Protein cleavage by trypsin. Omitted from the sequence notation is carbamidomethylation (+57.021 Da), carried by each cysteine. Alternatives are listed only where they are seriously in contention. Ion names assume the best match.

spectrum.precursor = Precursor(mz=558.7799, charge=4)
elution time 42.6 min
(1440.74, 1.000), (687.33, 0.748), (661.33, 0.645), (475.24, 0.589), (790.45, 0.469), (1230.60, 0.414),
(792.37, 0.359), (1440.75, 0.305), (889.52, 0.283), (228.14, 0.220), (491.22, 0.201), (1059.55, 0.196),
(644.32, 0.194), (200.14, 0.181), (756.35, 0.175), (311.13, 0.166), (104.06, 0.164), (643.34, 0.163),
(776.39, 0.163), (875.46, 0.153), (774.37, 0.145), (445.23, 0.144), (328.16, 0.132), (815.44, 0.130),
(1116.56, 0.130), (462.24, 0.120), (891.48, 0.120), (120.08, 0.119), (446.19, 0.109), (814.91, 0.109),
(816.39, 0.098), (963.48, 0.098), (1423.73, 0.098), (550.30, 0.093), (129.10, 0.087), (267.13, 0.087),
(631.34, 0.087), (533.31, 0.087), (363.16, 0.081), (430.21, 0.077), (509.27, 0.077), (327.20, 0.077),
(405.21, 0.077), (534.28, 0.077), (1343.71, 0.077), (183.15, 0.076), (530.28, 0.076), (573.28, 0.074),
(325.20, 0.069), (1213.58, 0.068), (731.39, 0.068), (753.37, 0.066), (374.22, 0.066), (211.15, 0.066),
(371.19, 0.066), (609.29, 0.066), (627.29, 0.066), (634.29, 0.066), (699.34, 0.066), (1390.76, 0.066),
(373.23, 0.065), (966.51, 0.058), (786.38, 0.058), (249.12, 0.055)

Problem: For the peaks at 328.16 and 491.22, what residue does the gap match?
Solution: Gap: 163.06 | Match: tyrosine (Y) | Residue mass: 163.06

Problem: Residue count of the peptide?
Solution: Residues: 19.

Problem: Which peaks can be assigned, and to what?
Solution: 1440.74 y12; 687.33 y5; 661.33 b6; 475.24 y3; 1230.60 y10; 792.37 b7; 491.22 b4; 1059.55 y8; 311.13 b3-NH3; 104.06 imm M; 774.37 b7-H2O; 328.16 b3; 1116.56 b10; 120.08 imm F; 814.91 y14^2+; 1423.73 y12-NH3; 1343.71 y11; 183.15 int PI-CO; 530.28 y8^2+; 1213.58 y10-NH3; 211.15 int PI; 786.38 y13^2+

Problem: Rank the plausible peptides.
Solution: QAQYLGMPINGPFKPDHYR (confidence 0.99)

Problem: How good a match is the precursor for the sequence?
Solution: The mass error is -1.8 ppm, as the calculated m/z is 558.7809.

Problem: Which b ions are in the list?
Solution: b3, b4, b6, b7 and b10.